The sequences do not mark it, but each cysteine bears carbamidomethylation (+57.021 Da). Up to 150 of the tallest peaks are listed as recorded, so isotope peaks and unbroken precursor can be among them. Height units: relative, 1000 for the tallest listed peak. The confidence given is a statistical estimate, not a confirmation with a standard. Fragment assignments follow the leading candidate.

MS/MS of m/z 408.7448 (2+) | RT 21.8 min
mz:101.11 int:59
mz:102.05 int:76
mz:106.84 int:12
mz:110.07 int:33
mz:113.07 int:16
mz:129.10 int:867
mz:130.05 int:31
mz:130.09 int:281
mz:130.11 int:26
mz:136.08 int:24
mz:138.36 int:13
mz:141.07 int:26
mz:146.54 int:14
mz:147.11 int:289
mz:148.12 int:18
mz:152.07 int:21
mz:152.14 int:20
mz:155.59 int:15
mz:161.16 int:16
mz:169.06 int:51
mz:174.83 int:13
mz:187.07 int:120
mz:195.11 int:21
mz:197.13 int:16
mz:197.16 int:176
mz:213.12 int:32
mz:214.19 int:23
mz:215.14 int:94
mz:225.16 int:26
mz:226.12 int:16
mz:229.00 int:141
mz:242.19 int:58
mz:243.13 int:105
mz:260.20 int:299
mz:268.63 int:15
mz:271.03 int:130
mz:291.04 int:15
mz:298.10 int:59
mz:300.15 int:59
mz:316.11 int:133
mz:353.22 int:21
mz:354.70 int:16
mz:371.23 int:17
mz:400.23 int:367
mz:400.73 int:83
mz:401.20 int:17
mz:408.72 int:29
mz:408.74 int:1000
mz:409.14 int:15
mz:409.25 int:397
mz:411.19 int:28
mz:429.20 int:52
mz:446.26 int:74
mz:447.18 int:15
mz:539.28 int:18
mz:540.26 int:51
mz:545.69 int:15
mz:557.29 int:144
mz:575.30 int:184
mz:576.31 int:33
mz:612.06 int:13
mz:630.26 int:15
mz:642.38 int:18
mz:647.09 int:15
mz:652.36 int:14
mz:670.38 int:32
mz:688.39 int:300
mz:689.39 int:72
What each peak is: y1 +K 147.11; y2 +L 260.20; y4 +GE 446.26; y5 +E 575.30; y6 +L 688.39; b2 +KL 242.19; b3 +E 371.23; b5 +GE 557.29; b6 +L 670.38; y1-H2O 129.10; y1-NH3 130.09; b2-NH3 225.16; b3-H2O 353.22; b5-H2O 539.28; b5-NH3 540.26; b6-H2O 652.36; a1 101.11; a2 214.19; a6 642.38; precursor-NH3++ 400.23; precursor++ 408.74; internal-EG-H2O 169.06; internal-EG 187.07; internal-LE-CO 215.14; internal-LE 243.13; internal-EGE-H2O 298.10; internal-LEG 300.15; internal-EGE 316.11; internal-LEGE 429.20; immonium E 102.05; y1-H2O M+1 130.11; y1 M+1 148.12; precursor-NH3++ M+1 400.73; precursor++ M+1 409.25; y5 M+1 576.31; y6 M+1 689.39
Likeliest peptide: KLEGELK, medium; or KLEGEIK, very low; or KIEGELK, very low
Mass alone cannot separate the I and L versions.
Precursor neutral mass: 815.475 Da

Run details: The protease used was trypsin. Instrument: Q Exactive; fragmentation: HCD.